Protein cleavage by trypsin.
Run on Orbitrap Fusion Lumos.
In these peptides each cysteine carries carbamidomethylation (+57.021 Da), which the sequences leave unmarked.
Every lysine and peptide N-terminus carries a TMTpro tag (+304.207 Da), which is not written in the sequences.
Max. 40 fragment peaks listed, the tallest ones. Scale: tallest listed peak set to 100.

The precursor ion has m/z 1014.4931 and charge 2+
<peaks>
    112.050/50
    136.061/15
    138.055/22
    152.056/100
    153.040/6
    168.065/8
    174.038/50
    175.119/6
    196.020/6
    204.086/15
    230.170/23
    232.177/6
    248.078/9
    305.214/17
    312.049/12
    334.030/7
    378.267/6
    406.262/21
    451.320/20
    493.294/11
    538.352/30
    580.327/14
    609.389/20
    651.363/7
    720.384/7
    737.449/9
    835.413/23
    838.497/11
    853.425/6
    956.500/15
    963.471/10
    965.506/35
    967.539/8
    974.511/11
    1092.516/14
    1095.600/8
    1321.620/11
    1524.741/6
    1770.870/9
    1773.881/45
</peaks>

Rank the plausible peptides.
TSSAS[+79.9663]DQETQASK - 99%

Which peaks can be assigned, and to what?
precursor-H3PO4++ = 965.506; y2 = 538.352; b6-H3PO4 = 835.413; b1 = 406.262; y3 = 609.389; y1 = 451.320; intact tag = 305.214; b8-H3PO4 = 1092.516; b3 = 580.327; y5 = 838.497; b2 = 493.294; b10-H3PO4 = 1321.620; b7-H3PO4 = 963.471; y4 = 737.449; y6 = 967.539; y7 = 1095.600; b4 = 651.363; b5-H3PO4 = 720.384; a1 = 378.267; y12-H3PO4 = 1524.741

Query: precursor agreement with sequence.
Since the calculated m/z is 1014.4925, the error works out to +0.5 ppm.

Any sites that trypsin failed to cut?
No missed cleavages.